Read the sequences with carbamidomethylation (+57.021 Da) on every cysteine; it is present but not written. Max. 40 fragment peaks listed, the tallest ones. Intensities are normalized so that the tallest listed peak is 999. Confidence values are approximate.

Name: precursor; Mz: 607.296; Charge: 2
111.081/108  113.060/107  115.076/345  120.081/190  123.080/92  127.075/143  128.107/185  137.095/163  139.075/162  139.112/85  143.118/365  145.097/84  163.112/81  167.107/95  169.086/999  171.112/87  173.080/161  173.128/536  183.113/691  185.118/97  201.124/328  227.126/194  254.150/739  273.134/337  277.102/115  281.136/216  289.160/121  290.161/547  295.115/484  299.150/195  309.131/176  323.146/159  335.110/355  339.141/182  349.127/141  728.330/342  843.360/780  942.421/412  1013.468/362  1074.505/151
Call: VTAVDFYEGGR
Match probability: 99%
Chemical formula: C54H80N14O18; Theoretical neutral mass: 1212.5775 Da; Intensity explained: 45%; Observed mass: 1212.577 Da; Order taken from the database: V1-T2, F6-E8, G9-R11
Peak identities: 120.081 (immonium F), 143.118 (int AV-28), 171.112 (int AV), 173.128 (a(2)), 183.113 (b(2)-18), 201.124 (b(2)), 254.150 (b(3)-18), 289.160 (y(3)), 728.330 (y(6)), 843.360 (y(7)), 942.421 (y(8)), 1013.468 (y(9))

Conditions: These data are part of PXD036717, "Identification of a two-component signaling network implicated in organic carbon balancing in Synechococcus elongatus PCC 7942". The origin of the sample is Synechococcus elongatus PCC 7942 = FACHB-805. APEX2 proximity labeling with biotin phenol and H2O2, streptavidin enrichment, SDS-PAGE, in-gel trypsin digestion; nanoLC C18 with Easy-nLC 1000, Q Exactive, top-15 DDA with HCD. The sample: strain: PCC 7942; material: cells; genotype: sucrose export strain (CscB-SPS); extract: streptavidin-enriched biotinylated proteins; comparison: RpaA-APEX2 bait versus parent strain without fusion. Protein cleavage by trypsin. Measurements were performed with Q Exactive as the instrument. Processing: isotope clusters collapsed and converted to charge 1; other peaks left as measured.